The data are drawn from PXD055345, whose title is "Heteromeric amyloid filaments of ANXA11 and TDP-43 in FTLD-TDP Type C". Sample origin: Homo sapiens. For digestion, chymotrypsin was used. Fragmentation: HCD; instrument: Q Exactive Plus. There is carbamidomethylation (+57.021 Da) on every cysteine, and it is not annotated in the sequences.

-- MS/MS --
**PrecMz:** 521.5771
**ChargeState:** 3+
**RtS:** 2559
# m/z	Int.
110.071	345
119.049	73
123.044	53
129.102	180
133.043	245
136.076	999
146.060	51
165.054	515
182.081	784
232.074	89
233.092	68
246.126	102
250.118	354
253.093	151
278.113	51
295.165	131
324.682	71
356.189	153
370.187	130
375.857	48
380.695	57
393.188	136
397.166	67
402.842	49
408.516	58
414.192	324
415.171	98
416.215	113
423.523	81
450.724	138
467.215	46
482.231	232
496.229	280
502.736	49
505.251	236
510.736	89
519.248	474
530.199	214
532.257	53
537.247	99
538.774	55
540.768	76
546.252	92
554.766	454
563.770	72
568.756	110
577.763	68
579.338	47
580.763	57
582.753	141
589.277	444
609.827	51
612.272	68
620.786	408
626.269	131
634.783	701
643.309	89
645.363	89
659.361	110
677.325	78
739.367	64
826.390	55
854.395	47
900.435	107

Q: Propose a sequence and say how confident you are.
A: NYHDTRIHACLY, probability 0.99

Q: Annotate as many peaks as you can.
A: 182.08 y1 +Y; 295.17 y2 +L; 643.31 y10++; 278.11 b2 +NY; 415.17 b3 +H; 530.20 b4 +D; 900.44 b7 +TRI; 450.72 b7++; 519.25 b8++ +H; 554.77 b9++ +A; 634.78 b10++ +C; 510.74 b8-NH3++; 546.25 b9-NH3++; 626.27 b10-NH3++; 250.12 a2; 232.07 int(AC); 253.09 int(HD); 110.07 imm H; 133.04 imm C(cam); 136.08 imm Y

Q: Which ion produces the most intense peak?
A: The peak at m/z 136.076 is assigned to imm Y, which represents the immonium ion of tyrosine.

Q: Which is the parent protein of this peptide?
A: Septin-11 (SEPTIN11, Q9NVA2), residues 141 to 152.

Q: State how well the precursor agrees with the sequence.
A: From the calculated m/z, 521.5771, an error of -0.1 ppm follows.